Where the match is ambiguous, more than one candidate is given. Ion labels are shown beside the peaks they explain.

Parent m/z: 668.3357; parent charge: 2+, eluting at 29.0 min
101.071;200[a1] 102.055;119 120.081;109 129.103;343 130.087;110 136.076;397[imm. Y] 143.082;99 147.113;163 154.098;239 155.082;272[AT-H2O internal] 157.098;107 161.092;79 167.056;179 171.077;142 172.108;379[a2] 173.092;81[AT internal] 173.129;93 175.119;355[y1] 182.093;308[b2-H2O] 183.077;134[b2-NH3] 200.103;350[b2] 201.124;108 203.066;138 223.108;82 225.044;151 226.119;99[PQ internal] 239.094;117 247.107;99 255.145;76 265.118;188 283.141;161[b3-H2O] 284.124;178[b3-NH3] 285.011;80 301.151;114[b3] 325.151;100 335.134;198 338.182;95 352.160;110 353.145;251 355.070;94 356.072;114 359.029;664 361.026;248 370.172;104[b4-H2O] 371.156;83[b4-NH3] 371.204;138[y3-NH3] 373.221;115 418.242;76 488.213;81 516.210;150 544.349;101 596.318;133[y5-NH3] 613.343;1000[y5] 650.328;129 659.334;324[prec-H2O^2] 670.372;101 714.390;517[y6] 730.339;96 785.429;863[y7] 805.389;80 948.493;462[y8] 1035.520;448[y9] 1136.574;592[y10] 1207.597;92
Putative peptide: QATSYATPQNVR (0.99)
Mods: none
Formula: C56H90N18O20
Theoretical neutral mass: 1334.6579 Da
Error: -0.8 ppm
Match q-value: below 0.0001

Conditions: organism=Drosophila melanogaster. For digestion, trypsin was used. How were the spectra acquired? On Q Exactive, using HCD.